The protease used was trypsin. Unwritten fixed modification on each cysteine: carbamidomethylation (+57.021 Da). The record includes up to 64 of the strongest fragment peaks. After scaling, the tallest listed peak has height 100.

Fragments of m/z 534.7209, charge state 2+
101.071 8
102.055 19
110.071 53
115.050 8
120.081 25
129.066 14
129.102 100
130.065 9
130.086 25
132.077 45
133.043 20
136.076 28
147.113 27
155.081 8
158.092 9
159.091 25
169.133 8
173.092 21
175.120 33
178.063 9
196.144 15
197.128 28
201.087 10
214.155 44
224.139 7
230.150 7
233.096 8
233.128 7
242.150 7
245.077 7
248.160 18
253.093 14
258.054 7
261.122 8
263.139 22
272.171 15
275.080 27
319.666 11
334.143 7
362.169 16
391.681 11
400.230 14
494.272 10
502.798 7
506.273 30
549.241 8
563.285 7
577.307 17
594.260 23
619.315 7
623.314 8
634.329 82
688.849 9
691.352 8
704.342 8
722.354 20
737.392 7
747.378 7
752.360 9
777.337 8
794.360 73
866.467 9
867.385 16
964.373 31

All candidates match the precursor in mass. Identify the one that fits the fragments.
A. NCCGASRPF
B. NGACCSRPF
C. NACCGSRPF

Option A: NCCGASRPF.

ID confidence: 99%
Fragment matches: y2+ 263.139; y4+ 506.273; y5+ 577.307; y6+ 634.329; y7+ 794.360; b2+ 275.080; y7-NH3+ 777.337; b2-NH3+ 258.054; imm F 120.081; imm C(cam) 133.043